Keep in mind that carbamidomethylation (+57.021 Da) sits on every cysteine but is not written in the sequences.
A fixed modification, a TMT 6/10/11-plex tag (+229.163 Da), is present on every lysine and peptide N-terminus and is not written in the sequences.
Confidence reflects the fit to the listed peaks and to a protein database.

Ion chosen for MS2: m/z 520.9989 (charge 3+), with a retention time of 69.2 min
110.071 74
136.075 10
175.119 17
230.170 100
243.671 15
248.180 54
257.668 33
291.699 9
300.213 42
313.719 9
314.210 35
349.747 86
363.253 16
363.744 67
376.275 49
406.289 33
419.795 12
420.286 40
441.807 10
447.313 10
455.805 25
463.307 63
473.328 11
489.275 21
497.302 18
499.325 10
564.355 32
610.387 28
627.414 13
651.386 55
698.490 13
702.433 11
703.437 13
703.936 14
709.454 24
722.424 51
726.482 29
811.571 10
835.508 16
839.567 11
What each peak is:
230.170 → intact tag
257.668 → b2++
314.210 → b3++
363.744 → b4++
376.275 → y1+
420.286 → b5++
455.805 → b6++
463.307 → y2+
497.302 → b2-NH3+
499.325 → b7++
564.355 → y3+
610.387 → b3-NH3+
627.414 → b3+
651.386 → y4+
698.490 → a4+
709.454 → b4-NH3+
722.424 → y5+
726.482 → b4+
811.571 → a5+
835.508 → y6+
839.567 → b5+
Possible identities:
  RQIVIASTSK: 99%
Cleavages seen: 8 of 9
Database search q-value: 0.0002
Protein match: Deoxynucleotidyltransferase terminal-interacting protein 2 (Dnttip2, Q8R2M2)
Organism: Mus musculus
Observed mass: 1559.975 Da

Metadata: Derived from Mus musculus. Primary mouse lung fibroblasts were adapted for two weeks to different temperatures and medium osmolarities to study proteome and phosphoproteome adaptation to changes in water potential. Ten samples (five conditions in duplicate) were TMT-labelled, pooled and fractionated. The sample: material: primary lung fibroblasts; tmt channels: control, hypoosmotic, hyperosmotic, low temperature, high temperature (duplicates) mixed in one run. Enzymatic digestion was performed using trypsin. Instrument: Q Exactive, HCD.